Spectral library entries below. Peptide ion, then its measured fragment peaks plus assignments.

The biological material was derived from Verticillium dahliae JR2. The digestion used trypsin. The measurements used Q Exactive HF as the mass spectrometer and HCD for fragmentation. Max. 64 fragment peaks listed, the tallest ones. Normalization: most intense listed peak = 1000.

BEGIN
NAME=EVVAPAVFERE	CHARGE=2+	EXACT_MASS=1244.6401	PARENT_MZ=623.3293
m/e,Abund,assignment
1019.532,12,
1017.539,238,y9
918.470,286,y8
901.457,11,
847.697,11,
847.433,1000,y7
830.405,39,y7-NH3
771.403,13,
750.377,136,y6
718.389,49,
700.382,15,int PAVFER
679.341,131,y5
580.273,144,y4
459.735,15,y8++
433.209,35,y3
424.220,208,y7++
399.225,25,b4
381.215,31,b4-H2O
371.231,10,a4
339.203,11,int VAPA
328.187,150,b3
310.176,228,b3-H2O
304.163,51,y2
300.156,27,
298.178,11,
282.183,59,
268.166,53,int VAP
229.119,385,b2
211.107,60,b2-H2O
201.124,427,a2
183.114,105,
171.113,26,int VA
169.097,97,int AP
156.102,14,
143.118,14,int VA-CO
141.102,55,int AP-CO
138.091,16,
136.076,14,
129.103,11,
120.082,11,immonium F
102.056,23,a1
102.049,12,
94.163,17,
94.155,33,
86.097,16,
END
Match confidence: firm

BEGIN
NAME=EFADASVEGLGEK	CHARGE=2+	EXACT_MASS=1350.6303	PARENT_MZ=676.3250
m/e,Abund,assignment
1075.526,457,y11
1045.504,43,
1004.489,427,y10
986.470,48,y10-H2O
974.492,26,
889.463,448,y9
871.454,23,y9-H2O
818.427,614,y8
800.409,57,y8-H2O
736.329,27,
731.392,278,y7
685.395,50,
632.325,437,y6
614.316,108,y6-H2O
586.327,50,
585.229,52,
516.209,62,b5-H2O
503.283,464,y5
446.261,111,y4
445.172,298,b4-H2O
435.223,137,
417.177,65,
399.168,157,
373.170,41,int DASV
358.161,56,
357.176,23,int EGLG
355.160,52,
334.143,86,
333.177,327,y3
330.145,198,b3-H2O
327.129,27,
302.150,93,
286.140,41,int VEG
277.119,237,b2
259.108,211,b2-H2O
258.109,62,int ADA
256.093,23,
254.150,46,
249.154,28,
249.124,1000,a2
243.135,50,
231.113,460,
229.118,41,int VE
222.424,24,
219.113,40,int FA
215.139,112,
204.101,54,
197.129,99,
191.119,26,int FA-CO
187.108,23,int SV
187.072,202,int AD
186.092,85,
175.120,41,
169.134,66,
159.076,72,int AS
155.081,48,
147.113,136,y1
141.066,62,int AS-H2O
136.076,86,
130.087,43,y1-NH3
129.103,109,y1-H2O
120.081,418,immonium F
110.072,44,
102.056,57,a1
END
Match confidence: firm

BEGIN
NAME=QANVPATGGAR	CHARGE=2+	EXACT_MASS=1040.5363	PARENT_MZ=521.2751
m/e,Abund,assignment
842.446,135,y9
814.426,55,
728.402,65,y8
717.375,50,
694.351,51,
639.392,39,
629.338,1000,y7
612.310,51,y7-NH3
597.301,42,
532.282,59,y6
526.308,43,
512.271,152,prec-H2O++
488.236,95,
461.244,40,y5
417.035,150,
407.718,156,
396.191,47,b4-NH3
395.203,73,b4-H2O
368.193,104,
367.210,61,
361.028,129,
359.028,39,
351.166,42,
346.974,183,
344.976,66,
315.171,64,y7++
314.146,157,b3
301.060,622,
299.062,537,
297.119,257,b3-NH3
296.135,119,b3-H2O
283.050,75,
281.052,69,
251.151,41,
241.092,48,
239.095,52,
229.118,39,
223.064,59,
201.124,53,
200.104,135,b2
186.123,43,
186.087,39,int GGA
183.113,42,
183.077,91,b2-NH3
182.092,73,b2-H2O
175.120,78,y1
172.108,77,a2
169.097,60,
169.053,56,
167.056,271,
155.082,87,
154.098,57,
149.045,123,
147.113,95,
136.076,116,
130.086,60,
129.103,153,
110.072,128,
101.072,82,a1
91.058,81,
86.097,167,
84.082,110,
84.045,81,immonium Q-NH3
72.082,53,immonium V
END
Match confidence: firm

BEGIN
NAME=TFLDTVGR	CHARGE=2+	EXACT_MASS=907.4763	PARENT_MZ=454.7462
m/e,Abund,assignment
807.435,10,y7
760.417,33,
666.345,115,
660.368,487,y6
642.359,17,y6-H2O
595.308,40,
590.317,75,
548.279,53,
547.285,297,y5
547.193,10,
529.272,30,y5-H2O
480.282,83,
432.257,300,y4
418.206,55,
374.241,16,
367.196,63,
357.253,10,
331.209,48,y3
331.123,26,
330.166,15,int LDT
314.181,13,y3-NH3
312.157,13,int LDT-H2O
310.176,31,
286.140,11,
249.124,218,b2
235.108,34,
233.165,50,
232.139,26,y2
229.118,15,int LD
221.129,1000,a2
221.093,11,
217.083,11,int DT
216.114,165,
215.114,17,y2-NH3
213.103,10,
205.097,37,
203.120,15,
201.123,24,int TV
199.088,17,
181.098,11,
177.102,67,
176.107,43,
175.120,66,y1
171.092,15,
170.060,152,
159.092,31,
158.096,33,
147.113,78,
144.081,97,
143.118,13,
136.076,75,
132.081,98,
130.086,44,
130.065,14,
129.103,73,
120.081,451,immonium F
110.072,13,
101.071,54,
86.097,215,immonium L/I
84.081,50,
84.045,37,
74.061,44,a1
72.081,75,immonium V
70.066,46,
END
Match confidence: firm